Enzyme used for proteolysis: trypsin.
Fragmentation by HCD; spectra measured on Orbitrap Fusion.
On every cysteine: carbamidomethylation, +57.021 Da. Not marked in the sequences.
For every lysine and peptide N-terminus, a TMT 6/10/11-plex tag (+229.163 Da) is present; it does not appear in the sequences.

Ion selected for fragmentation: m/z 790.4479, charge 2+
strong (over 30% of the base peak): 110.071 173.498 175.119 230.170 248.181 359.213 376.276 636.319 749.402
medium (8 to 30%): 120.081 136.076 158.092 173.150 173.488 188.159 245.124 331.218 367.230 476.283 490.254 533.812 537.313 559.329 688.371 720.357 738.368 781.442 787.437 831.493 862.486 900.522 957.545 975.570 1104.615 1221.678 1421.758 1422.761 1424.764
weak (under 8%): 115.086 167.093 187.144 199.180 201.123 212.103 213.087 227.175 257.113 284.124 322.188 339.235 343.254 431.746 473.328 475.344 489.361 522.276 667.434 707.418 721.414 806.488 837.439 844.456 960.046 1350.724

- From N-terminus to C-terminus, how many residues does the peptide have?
  Its length is 11 residues.

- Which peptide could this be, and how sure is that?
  {"EYNILLETLSR": "very high"}

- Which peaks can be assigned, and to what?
  175.119 -> y1 | 476.283 -> y4 | 831.493 -> y7 | 1221.678 -> y10 | 359.213 -> b1 | 522.276 -> b2 | 636.319 -> b3 | 749.402 -> b4 | 862.486 -> b5 | 975.570 -> b6 | 1104.615 -> b7 | 158.092 -> y1-NH3 | 245.124 -> y2-NH3 | 331.218 -> a1 | 781.442 -> precursor-H2O++ | 136.076 -> immonium Y | 230.170 -> whole tag

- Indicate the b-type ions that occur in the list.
  b1, b2, b3, b4, b5, b6 and b7.